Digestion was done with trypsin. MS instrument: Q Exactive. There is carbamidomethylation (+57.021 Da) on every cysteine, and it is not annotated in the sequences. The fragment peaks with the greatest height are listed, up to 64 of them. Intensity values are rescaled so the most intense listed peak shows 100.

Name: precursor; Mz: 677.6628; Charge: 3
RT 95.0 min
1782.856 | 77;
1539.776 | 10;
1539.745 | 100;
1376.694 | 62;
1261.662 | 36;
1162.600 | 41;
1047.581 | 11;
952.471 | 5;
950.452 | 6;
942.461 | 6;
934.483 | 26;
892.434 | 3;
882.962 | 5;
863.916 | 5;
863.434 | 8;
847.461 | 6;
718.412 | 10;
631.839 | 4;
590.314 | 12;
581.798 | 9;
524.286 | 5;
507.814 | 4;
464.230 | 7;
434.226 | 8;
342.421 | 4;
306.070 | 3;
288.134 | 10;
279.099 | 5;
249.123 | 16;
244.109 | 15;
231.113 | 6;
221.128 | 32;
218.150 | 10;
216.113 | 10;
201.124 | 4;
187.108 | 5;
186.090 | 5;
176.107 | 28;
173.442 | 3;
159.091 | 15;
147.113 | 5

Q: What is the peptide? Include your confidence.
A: FTGWYDVDLSEKGVSEAK
Reliability: 99%

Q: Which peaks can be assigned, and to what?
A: 147.113: y1, 159.091: imm(W), 187.108: int. VS, 201.124: y2-NH3, 216.113: int. GW-CO, 218.150: y2, 221.128: a2, 231.113: b2-H2O, 244.109: int. GW, 249.123: b2, 279.099: int. YD, 288.134: b3-H2O, 434.226: y4, 524.286: y10++, 581.798: y11++, 590.314: y6, 718.412: y7, 847.461: y8, 863.434: y15++, 934.483: y9, 942.461: y17++, 1047.581: y10, 1162.600: y11, 1261.662: y12, 1376.694: y13, 1539.745: y14, 1782.856: y16